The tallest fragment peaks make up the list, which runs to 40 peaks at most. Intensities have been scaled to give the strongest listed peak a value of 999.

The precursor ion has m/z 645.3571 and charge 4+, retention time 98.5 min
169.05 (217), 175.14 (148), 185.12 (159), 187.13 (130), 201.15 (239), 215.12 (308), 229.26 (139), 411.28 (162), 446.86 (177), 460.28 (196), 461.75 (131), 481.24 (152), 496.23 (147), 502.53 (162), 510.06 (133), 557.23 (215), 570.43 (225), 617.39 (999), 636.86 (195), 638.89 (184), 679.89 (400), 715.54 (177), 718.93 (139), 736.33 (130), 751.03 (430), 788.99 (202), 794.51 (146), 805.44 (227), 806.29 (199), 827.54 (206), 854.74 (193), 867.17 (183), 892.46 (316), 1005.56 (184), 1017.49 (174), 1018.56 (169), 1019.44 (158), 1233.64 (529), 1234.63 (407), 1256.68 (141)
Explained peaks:
175.14: y1
201.15: y3++
805.44: y6
892.46: y7
446.86: y7++
1005.56: y8
1233.64: y10
617.39: y10++
715.54: y12++
751.03: y19+++
788.99: y20+++
215.12: b2
187.13: a2
1234.63: y10 isotope
Interpretation: VDNPDPERLIPVPMISFKELLR
Chance of being right: 99%
PTMs: none | Elemental formula: C117H192N30O33S | Precursor mass error: +0.2 ppm | Share of listed intensity explained: 49% | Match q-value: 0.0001 | Taxon: Xenopus laevis | Measured neutral mass: 2577.399 Da | Residues the ladder does not order: V1-D2, P4-I10, P11-V12, P13-M14, F17-E19

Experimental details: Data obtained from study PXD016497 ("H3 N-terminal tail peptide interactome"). Source species: Xenopus laevis. Recorded for this sample: material: egg extract; extract: biotinylated H3.3 N-terminal tail peptide pull-down, streptavidin beads. Protease used: trypsin. Instrument: Orbitrap Fusion (fragmentation by HCD). Fragment masses are of low resolution, good to about 0.5 m/z.